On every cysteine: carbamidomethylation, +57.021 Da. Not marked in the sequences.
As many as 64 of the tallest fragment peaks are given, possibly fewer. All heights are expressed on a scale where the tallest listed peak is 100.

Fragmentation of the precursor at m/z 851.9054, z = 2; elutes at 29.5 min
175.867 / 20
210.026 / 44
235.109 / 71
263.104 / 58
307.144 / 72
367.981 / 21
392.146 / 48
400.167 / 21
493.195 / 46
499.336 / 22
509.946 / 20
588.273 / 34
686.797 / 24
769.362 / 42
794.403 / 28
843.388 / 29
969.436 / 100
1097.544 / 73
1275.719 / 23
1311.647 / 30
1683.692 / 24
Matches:
* DFETLKAEYEGLCK [confident]
PTMs: only the fixed ones | Molecular formula: C75H115N17O26S | Monoisotopic mass: 1701.7920 Da | Intensity explained: 71% | Cleavages seen: 8 of 13 | Neutral mass: 1701.796 Da
Interpreted peaks:
mz,ion
307.14,y2 +CK
769.36,y6
969.44,y8 +AE
1097.54,y9 +K
794.40,y13++
263.10,b2 +DF
392.15,b3 +E
493.20,b4 +T
588.27,b5-H2O
235.11,a2
843.39,precursor-NH3++

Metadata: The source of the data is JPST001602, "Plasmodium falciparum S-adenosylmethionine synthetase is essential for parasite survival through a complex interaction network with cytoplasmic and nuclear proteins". Conditions of this sample: organism: Plasmodium falciparum; strain: NF54; extract: streptavidin pull-down of biotinylated proteins; method: nanoLC-MS/MS Orbitrap Exploris 480 DDA positive mode. The peptides come from proteins digested with trypsin. The fragmentation method was HCD.